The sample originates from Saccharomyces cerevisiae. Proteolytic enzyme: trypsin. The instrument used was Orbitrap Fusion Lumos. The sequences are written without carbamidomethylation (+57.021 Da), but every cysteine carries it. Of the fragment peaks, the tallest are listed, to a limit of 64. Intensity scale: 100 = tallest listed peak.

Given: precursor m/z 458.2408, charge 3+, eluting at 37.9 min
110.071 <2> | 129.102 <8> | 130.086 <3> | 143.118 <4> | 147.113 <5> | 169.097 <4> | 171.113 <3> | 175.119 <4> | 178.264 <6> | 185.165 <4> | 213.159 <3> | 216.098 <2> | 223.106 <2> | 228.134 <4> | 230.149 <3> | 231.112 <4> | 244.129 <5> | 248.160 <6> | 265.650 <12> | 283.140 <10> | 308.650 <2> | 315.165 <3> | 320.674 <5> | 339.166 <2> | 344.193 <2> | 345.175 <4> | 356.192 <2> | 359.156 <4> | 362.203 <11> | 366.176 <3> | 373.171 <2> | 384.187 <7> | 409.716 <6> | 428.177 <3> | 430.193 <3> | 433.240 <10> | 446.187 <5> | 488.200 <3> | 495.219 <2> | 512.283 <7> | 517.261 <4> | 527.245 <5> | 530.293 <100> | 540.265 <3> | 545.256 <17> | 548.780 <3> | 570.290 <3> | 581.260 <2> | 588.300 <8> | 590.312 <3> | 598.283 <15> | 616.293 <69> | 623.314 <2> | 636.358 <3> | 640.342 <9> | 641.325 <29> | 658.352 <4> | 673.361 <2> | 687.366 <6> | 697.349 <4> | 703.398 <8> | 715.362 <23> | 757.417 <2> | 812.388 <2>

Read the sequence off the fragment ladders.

A precursor at m/z 458.2408 with charge 3+ means a neutral mass of 1371.701 Da.

Starting from water plus a proton (19.018), the y series reads from the C-terminus:
y1 147.113: +128.095 = K
y2 248.160: +101.047 = T
y3 362.203: +114.043 = N
y4 433.240: +71.037 = A
y5 530.293: +97.053 = P
y6 658.352: +128.059 = Q
y7 757.417: +99.065 = V
The last y ion falls 615.29 short of MH+, which corresponds to a gap (residues unknown)

For the b series, read from the N-terminus and start from a proton (1.007):
b2 244.129: +243.122 = maybe D + K, or R + S; order not shown
b3 359.156: +115.027 = D
b4 446.187: +87.031 = S
b5 545.256: +99.069 = V
b6 616.293: +71.037 = A
b7 715.362: +99.069 = V

What the steps support is (243.122 Da)DSVAVQPANTK; they leave the rest open.

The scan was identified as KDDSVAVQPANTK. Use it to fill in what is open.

243.122 Da is KD, whose residues add up to 243.122.
The peptide's calculated mass is 1371.699 Da.

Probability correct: 99%
Interpreted peaks: y5 = 530.29; b6 = 616.29; y6-NH3 = 641.33; b7 = 715.36; b5 = 545.26; b6-H2O = 598.28; y5++ = 265.65; y3 = 362.20; y4 = 433.24; int. PAN = 283.14; y6-H2O = 640.34; y1-H2O = 129.10; a6 = 588.30; y5-H2O = 512.28; int. PANT = 384.19; a7 = 687.37; y2 = 248.16; y6-H2O++ = 320.67; y1 = 147.11; b5-H2O = 527.25; b4 = 446.19; b2 = 244.13; b7-H2O = 697.35; a5 = 517.26; int. VQ = 228.13; int. PA = 169.10; y3-NH3 = 345.18; b3 = 359.16; int. VA-CO = 143.12; y6 = 658.35; b4-H2O = 428.18; y2-H2O = 230.15; y1-NH3 = 130.09; int. VA = 171.11; y7 = 757.42; y3-H2O = 344.19; int. NT = 216.10; b6++ = 308.65; int. DSVA = 373.17